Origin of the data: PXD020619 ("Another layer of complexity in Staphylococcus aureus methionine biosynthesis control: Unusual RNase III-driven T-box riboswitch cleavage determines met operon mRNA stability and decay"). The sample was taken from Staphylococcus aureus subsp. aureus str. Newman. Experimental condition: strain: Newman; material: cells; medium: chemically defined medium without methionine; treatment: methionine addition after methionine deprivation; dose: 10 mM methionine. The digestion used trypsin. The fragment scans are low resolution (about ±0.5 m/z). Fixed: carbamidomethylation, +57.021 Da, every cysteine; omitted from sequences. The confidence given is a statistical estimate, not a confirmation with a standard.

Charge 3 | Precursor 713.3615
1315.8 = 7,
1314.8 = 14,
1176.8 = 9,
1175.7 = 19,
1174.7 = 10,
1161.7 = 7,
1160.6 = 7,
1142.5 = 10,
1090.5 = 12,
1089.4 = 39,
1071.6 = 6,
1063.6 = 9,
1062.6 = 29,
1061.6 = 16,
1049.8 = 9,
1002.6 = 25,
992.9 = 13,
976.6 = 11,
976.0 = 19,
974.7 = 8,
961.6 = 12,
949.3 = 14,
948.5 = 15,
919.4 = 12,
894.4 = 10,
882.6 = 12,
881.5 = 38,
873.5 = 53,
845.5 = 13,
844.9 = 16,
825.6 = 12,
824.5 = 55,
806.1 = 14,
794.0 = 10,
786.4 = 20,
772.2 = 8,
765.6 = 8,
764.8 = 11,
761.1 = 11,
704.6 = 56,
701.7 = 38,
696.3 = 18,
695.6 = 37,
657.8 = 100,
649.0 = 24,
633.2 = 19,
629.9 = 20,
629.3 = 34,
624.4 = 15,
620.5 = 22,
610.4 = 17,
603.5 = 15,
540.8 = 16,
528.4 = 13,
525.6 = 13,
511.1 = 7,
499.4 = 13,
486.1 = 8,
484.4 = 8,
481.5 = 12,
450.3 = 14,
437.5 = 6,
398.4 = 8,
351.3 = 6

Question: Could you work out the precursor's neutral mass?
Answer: In daltons, 2137.063, from (m/z − 1.00728) × 3.

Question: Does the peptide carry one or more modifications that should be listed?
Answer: Yes, it has a heavy SILAC label on K2 and a heavy SILAC label on K19.

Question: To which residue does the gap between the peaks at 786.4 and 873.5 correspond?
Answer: The observed gap, 87.1, agrees with the residue mass of serine (S), 87.0.

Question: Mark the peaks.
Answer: b3 at 351.3, y7++ at 437.5, b4 at 450.3, y4-NH3 at 511.1, b10++ at 525.6, y4 at 528.4, b5 at 610.4, b12-H2O++ at 624.4, y11++ at 629.3, y12-H2O++ at 649.0, y12++ at 657.8, y14++ at 764.8, y6 at 786.4, b15++ at 806.1, b7 at 824.5, b7 iso1 at 825.6, y15++ at 844.9, y7 at 873.5, b8 at 881.5, b8 iso1 at 882.6, y16++ at 894.4, y8 at 1002.6, y9-H2O at 1071.6, y9 at 1089.4, y9 iso1 at 1090.5, y10 at 1160.6

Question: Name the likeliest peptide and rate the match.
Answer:
#1 TK[+8.0142]IVCTIGPASESEEMIEK[+8.0142], firm

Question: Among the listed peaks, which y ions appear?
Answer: y4, y6, y7, y8, y9, y10, y11, y12, y14, y15 and y16.

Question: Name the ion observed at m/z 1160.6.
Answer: m/z 1160.6 represents y10, namely the last 10 residues (ASESEEMIEK), charge 1+.

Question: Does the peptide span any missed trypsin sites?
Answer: Zero.

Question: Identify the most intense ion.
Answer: m/z 657.8 is assigned as y12++, that is, the last 12 residues (GPASESEEMIEK), charge 2+.